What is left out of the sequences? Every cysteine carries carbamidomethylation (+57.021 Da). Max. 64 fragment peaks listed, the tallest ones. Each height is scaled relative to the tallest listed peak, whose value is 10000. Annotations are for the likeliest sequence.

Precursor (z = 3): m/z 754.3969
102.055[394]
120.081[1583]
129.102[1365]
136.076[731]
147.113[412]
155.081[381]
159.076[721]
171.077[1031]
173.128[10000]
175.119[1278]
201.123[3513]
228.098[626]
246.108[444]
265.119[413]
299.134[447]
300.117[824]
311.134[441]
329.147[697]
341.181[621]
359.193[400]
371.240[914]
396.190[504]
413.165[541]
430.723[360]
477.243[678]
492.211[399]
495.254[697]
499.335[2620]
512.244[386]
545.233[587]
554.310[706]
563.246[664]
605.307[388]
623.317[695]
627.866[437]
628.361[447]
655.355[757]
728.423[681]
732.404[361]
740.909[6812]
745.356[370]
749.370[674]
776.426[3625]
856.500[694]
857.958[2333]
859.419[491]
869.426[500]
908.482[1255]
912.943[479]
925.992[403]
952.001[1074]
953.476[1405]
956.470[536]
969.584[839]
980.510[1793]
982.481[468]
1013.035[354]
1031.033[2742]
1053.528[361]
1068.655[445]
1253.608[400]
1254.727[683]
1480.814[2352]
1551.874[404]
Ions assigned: 173.128 -> a2; 740.909 -> y13++; 776.426 -> y14++; 201.123 -> b2; 1031.033 -> y19++; 499.335 -> y4; 1480.814 -> y13; 857.958 -> y15++; 980.510 -> y18++; 175.119 -> y1; 908.482 -> y16++; 952.001 -> y17++; 371.240 -> y3; 969.584 -> y8; 136.076 -> imm Y; 159.076 -> internal TG; 856.500 -> y7; 1254.727 -> y11; 228.098 -> internal TGS-H2O; 341.181 -> b4-H2O; 413.165 -> internal PEGE; 1068.655 -> y9; 246.108 -> internal TGS; 627.866 -> y11++; 265.119 -> internal TY; 359.193 -> b4; 102.055 -> imm E
Candidate peptides: {"SITGSTYAPEGEVLKNDKPVR": "99%"}
Chemical formula: C98H161N27O34; Calculated monoisotopic mass: 2260.1699 Da; Precursor error: -0.5 ppm; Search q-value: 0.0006; Source protein: Sarcoplasmic/endoplasmic reticulum calcium ATPase 1 (Atp2a1, Q8R429); Precursor neutral mass: 2260.169 Da; Specificity: one end was not made by the enzyme; Residues the ladder does not order: S1-I2, P9-E10, G11-E12, K15-D17, P19-V20

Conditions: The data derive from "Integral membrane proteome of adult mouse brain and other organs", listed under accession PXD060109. This one is from Mus musculus. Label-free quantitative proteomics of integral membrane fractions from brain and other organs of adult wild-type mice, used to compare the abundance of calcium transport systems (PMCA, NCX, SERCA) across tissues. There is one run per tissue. Conditions of this sample: genotype: wild type; material: skeletal muscle; extract: integral membrane fraction (carbonate-extracted); time: adult. Digestion of the proteins employed trypsin.